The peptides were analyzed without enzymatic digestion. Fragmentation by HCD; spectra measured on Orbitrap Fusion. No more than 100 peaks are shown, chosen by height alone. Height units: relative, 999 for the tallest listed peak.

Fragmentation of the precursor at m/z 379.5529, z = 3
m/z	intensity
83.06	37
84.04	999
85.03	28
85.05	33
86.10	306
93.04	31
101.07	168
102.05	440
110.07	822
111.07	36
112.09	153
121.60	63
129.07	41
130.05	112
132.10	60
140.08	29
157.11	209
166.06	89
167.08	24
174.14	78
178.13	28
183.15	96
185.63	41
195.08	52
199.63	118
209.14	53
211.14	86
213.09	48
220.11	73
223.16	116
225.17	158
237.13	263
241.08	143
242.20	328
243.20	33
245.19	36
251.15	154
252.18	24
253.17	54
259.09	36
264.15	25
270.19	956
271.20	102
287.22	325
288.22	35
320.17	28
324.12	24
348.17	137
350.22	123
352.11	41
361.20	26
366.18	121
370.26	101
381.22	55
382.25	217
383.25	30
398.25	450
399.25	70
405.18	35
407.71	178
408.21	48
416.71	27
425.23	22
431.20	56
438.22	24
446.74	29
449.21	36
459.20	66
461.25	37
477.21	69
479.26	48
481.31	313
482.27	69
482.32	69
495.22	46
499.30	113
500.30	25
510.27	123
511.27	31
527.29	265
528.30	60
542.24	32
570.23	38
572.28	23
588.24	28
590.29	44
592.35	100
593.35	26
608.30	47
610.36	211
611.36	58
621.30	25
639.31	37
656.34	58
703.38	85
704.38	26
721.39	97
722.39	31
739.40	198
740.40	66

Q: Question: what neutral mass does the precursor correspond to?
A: Taking the proton mass 1.00728 off the m/z and then multiplying by 3 gives 1135.637 Da.

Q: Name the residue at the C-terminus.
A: Leucine or isoleucine, L/I.

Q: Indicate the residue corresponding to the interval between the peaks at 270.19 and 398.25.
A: Between the peaks lies a gap of 128.06, matching glutamine (Q), for which the residue mass is 128.06.

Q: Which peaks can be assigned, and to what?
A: 132.10 is y1, 245.19 is y2, 382.25 is y3, 481.31 is y4, 610.36 is y5, 739.40 is y6, 270.19 is b2, 398.25 is b3, 199.63 is b3++, 527.29 is b4, 264.15 is b4++, 656.34 is b5, 446.74 is b7++, 592.35 is y5-H2O, 721.39 is y6-H2O, 361.20 is y6-H2O++, 425.23 is y7-H2O++, 252.18 is b2-H2O, 253.17 is b2-NH3, 381.22 is b3-NH3, 510.27 is b4-NH3, 639.31 is b5-NH3, 438.22 is b7-NH3++, 242.20 is a2, 370.26 is a3, 499.30 is a4, 209.14 is int VH-CO, 223.16 is int HL-CO, 237.13 is int VH, 241.08 is int EE-H2O, 251.15 is int HL, 259.09 is int EE, 348.17 is int EVH-H2O, 350.22 is int VHL, 366.18 is int EVH, 479.26 is int EVHL, 495.22 is int EEVH, 84.04 is immonium E-H2O, 86.10 is immonium L/I, 101.07 is immonium Q, 102.05 is immonium E, 110.07 is immonium H, 112.09 is immonium R-NH3, 85.05 is immonium E-H2O M+1, 111.07 is immonium H M+1, 243.20 is a2 M+1, 271.20 is b2 M+1, 383.25 is y3 M+1, 399.25 is b3 M+1, 482.32 is y4 M+1, 500.30 is a4 M+1, 511.27 is b4-NH3 M+1, 528.30 is b4 M+1, 593.35 is y5-H2O M+1, 611.36 is y5 M+1, 722.39 is y6-H2O M+1, 740.40 is y6 M+1

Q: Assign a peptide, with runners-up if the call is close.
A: RLQEEVHLL [almost certain]

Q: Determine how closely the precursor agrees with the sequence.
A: The calculated value is m/z 379.5523, and the resulting error is +1.7 ppm.

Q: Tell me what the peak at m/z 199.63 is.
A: The peak at m/z 199.63 is assigned to b3++, which represents the first 3 residues (RLQ), charge 2+.

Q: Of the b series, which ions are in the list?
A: b2, b3, b4, b5 and b7.